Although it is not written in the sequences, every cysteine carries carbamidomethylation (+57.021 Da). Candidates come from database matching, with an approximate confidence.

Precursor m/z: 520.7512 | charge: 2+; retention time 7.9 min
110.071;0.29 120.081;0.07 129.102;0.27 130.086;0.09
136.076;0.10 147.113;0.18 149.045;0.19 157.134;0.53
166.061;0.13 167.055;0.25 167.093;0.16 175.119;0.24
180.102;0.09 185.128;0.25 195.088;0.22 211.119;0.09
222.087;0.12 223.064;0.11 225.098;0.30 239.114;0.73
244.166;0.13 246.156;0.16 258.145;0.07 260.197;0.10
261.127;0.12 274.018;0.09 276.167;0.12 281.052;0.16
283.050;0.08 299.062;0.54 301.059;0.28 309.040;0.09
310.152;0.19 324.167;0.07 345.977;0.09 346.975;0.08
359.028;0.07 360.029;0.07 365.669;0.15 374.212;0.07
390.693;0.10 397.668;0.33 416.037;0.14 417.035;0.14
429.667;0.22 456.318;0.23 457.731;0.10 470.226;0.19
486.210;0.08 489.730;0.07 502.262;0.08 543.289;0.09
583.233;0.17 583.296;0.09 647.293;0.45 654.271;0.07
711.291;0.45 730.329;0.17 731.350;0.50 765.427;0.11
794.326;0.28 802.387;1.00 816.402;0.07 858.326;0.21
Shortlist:
* THAGMAPEAR, firm
Modified residues: none
Error: +0.9 ppm
Explained intensity: 28%
Cleavages seen: 6 of 9
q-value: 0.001
Cleavage: one end was not made by the enzyme
Order not fixed by the main ion series: G4-M5, A6-E8
Ions assigned:
110.071	H immonium
175.119	y1
211.119	a2
239.114	b2
246.156	y2
310.152	b3
470.226	y9^2
543.289	y5
731.350	y7
802.387	y8

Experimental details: Digestion of the proteins employed trypsin. How were the spectra acquired? On Orbitrap Exploris 480, using HCD.